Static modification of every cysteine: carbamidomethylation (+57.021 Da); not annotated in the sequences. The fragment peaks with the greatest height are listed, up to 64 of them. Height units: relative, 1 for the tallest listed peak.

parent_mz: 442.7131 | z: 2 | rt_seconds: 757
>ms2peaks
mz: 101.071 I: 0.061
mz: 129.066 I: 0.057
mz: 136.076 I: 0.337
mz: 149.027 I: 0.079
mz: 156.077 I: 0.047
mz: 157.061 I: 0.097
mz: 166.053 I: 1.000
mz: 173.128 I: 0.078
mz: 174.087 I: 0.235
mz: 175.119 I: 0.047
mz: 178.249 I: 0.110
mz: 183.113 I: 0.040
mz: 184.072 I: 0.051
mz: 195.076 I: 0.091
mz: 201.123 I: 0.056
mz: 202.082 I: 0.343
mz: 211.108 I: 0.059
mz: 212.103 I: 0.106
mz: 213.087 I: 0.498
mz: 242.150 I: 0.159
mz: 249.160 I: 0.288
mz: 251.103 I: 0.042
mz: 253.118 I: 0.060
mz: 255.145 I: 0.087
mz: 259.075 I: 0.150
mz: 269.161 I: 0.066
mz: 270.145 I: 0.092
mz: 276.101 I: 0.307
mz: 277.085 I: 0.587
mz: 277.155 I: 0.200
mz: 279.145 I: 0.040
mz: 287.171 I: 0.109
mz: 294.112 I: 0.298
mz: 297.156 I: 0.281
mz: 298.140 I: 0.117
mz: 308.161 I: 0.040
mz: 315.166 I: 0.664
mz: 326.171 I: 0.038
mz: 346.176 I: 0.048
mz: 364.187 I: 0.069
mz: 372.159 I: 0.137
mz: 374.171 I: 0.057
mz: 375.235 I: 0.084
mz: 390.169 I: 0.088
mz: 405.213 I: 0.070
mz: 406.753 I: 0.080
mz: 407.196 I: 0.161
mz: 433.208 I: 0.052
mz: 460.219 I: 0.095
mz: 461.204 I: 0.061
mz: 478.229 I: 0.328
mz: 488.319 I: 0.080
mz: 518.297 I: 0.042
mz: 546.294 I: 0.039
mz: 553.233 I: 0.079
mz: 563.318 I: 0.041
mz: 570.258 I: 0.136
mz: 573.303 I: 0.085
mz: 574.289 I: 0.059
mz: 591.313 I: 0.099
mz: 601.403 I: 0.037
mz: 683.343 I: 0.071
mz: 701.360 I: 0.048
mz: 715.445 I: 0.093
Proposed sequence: NSLYLQM(+15.99)
Confidence: 99%
Other contenders: none found
Elemental formula: C38H61N9O13S; Calculated mass: 883.4110 Da; Mass error: +0.8 ppm; Cleavages seen: 5 of 6; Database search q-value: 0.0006; Peptide ends: one end was not made by the enzyme; Order taken from the database: N1-S2
Interpreted peaks: 166.053 is y(1); 294.112 is y(2); 407.196 is y(3); 570.258 is y(4); 683.343 is y(5); 202.082 is b(2); 315.166 is b(3); 478.229 is b(4); 591.313 is b(5); 276.101 is y(2)-H2O; 277.085 is y(2)-NH3; 390.169 is y(3)-NH3; 553.233 is y(4)-NH3; 184.072 is b(2)-H2O; 297.156 is b(3)-H2O; 298.140 is b(3)-NH3; 460.219 is b(4)-H2O; 461.204 is b(4)-NH3; 573.303 is b(5)-H2O; 574.289 is b(5)-NH3; 701.360 is b(6)-H2O; 174.087 is a(2); 287.171 is a(3); 563.318 is a(5); 173.128 is int SL-CO; 183.113 is int SL-H2O; 201.123 is int SL; 242.150 is int LQ; 249.160 is int LY-CO; 277.155 is int LY; 346.176 is int SLY-H2O; 364.187 is int SLY; 405.213 is int YLQ; 518.297 is int LYLQ; 101.071 is immonium Q; 136.076 is immonium Y

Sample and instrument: The biological material was derived from Homo sapiens. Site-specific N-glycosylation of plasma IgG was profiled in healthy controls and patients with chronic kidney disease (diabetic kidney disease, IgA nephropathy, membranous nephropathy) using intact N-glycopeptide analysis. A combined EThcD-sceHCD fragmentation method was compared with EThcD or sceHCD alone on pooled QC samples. Conditions of this sample: material: blood plasma IgG; clinical group: healthy control. For digestion, trypsin was used. Instrument used: Orbitrap Fusion Lumos. Fragmentation used: HCD.